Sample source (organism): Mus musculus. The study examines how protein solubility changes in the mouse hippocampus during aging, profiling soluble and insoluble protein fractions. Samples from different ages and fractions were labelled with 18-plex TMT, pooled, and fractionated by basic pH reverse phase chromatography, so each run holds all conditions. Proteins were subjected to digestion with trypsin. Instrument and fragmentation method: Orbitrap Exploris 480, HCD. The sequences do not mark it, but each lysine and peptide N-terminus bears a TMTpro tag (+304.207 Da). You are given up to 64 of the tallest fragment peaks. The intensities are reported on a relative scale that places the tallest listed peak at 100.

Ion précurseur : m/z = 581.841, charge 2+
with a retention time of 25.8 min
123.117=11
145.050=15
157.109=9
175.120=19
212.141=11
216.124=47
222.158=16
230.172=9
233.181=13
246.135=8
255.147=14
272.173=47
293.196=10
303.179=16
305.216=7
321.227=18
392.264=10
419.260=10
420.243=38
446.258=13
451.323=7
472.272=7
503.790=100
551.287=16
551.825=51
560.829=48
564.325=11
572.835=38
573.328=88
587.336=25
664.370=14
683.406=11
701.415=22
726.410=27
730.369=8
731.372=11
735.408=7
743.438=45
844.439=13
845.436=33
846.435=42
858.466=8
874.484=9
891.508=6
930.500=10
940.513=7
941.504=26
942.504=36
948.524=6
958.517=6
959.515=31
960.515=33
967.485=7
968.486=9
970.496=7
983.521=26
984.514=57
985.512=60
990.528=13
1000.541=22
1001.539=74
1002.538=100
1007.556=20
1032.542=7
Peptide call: DMIARPR
P(correct): 98%
Monoisotopic mass: 1161.6613 Da; Matched intensity: 26%; Bond coverage: 6 of 6; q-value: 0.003; Protein: Synaptotagmin-7 (Syt7, Q9R0N7); Location: 386-392; Neutral mass: 1161.667 Da; Order not fixed by the main ion series: none
Fragment matches:
123.117=11 ?
145.050=15 ?
157.109=9 y1-H2O
175.120=19 y1
212.141=11 ?
216.124=47 ?
222.158=16 ?
230.172=9 ?
233.181=13 ?
246.135=8 ?
255.147=14 y2-NH3
272.173=47 y2
293.196=10 ?
303.179=16 ?
305.216=7 whole tag
321.227=18 ?
392.264=10 ?
419.260=10 ?
420.243=38 b1
446.258=13 b5++
451.323=7 ?
472.272=7 int. MIAR
503.790=100 ?
551.287=16 b2
551.825=51 ?
560.829=48 ?
564.325=11 ?
572.835=38 precursor-H2O++
573.328=88 precursor-NH3++
587.336=25 ?
664.370=14 b3
683.406=11 ?
701.415=22 ?
726.410=27 y6-NH3
730.369=8 ?
731.372=11 ?
735.408=7 b4
743.438=45 y6
844.439=13 ?
845.436=33 ?
846.435=42 ?
858.466=8 ?
874.484=9 b5-NH3
891.508=6 b5
930.500=10 ?
940.513=7 ?
941.504=26 ?
942.504=36 ?
948.524=6 ?
958.517=6 ?
959.515=31 ?
960.515=33 ?
967.485=7 ?
968.486=9 ?
970.496=7 ?
983.521=26 ?
984.514=57 ?
985.512=60 ?
990.528=13 ?
1000.541=22 ?
1001.539=74 ?
1002.538=100 ?
1007.556=20 ?
1032.542=7 ?